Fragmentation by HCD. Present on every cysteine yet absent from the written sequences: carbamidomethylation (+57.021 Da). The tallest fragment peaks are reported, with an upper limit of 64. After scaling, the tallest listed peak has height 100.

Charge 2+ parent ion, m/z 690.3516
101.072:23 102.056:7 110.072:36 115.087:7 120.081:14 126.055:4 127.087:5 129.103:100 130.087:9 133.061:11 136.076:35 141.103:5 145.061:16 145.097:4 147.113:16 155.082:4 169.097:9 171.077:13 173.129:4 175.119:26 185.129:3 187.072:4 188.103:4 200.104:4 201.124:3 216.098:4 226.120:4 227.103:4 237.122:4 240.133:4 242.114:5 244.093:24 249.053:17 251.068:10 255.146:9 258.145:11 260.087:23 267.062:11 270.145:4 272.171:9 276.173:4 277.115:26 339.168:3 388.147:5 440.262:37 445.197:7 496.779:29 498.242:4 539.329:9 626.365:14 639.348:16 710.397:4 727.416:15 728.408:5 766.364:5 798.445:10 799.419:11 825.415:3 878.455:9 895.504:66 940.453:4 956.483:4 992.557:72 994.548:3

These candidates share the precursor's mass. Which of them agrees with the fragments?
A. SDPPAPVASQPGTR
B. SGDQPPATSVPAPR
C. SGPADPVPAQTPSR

B
Ion types: b and y; matched: 1 for A, 14 for B and 3 for C.

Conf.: 99%
Annotated peaks: 175.119 y1 | 272.171 y2 | 440.262 y4 | 539.329 y5 | 626.365 y6 | 727.416 y7 | 798.445 y8 | 895.504 y9 | 992.557 y10 | 496.779 y10^2 | 145.061 b2 | 260.087 b3 | 388.147 b4 | 940.453 b10 | 255.146 y2-17 | 710.397 y7-17 | 270.145 PAT internal | 101.072 immonium Q